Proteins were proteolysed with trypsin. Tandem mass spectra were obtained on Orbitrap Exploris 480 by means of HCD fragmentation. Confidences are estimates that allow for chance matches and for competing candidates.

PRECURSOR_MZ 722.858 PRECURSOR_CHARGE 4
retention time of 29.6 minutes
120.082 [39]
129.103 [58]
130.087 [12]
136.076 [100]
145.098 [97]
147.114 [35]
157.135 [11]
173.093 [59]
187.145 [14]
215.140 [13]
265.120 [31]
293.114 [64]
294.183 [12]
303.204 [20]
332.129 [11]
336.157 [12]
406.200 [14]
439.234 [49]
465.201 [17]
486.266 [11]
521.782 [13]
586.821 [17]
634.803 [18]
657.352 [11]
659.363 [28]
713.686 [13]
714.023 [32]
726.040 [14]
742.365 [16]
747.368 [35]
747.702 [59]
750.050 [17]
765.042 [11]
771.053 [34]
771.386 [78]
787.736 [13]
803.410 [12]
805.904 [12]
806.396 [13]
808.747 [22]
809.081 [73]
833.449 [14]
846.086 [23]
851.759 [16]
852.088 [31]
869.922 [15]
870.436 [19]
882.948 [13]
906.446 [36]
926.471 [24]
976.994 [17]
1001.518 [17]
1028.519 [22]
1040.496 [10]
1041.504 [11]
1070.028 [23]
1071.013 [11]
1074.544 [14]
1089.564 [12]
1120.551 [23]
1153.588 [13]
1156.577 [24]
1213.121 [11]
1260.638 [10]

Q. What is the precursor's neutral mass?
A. Neutral mass: 2887.403 Da; formula: (m/z − 1.00728) × 4.

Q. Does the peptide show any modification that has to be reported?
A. Yes, oxidation on M22.

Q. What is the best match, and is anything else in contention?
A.
1. TAYELATGETLQKVDFEDVRGM[+15.9949]DGVK (high, 99%)

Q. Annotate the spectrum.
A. 147.114 = y1, 303.204 = y3, 439.234 = y8(2+), 634.803 = y11(2+), 805.904 = y14(2+), 869.922 = y15(2+), 926.471 = y16(2+), 976.994 = y17(2+), 1070.028 = y19(2+), 713.686 = y19(3+), 1120.551 = y20(2+), 747.368 = y20(3+), 771.053 = y21(3+), 808.747 = y22(3+), 851.759 = y23(3+), 173.093 = b2, 336.157 = b3, 465.201 = b4, 129.103 = y1-18, 130.087 = y1-17, 145.098 = a2, 187.145 = internal TL-28, 215.140 = internal TL, 265.120 = internal YE-28, 293.114 = internal YE, 406.200 = internal YEL, 120.082 = immonium F, 136.076 = immonium Y, 714.023 = y19(3+) M+1, 747.702 = y20(3+) M+1, 771.386 = y21(3+) M+1, 852.088 = y23(3+) M+1

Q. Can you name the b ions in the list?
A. b2, b3 and b4.

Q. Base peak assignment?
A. m/z 136.076 is identified as immonium Y, representing the immonium ion of tyrosine.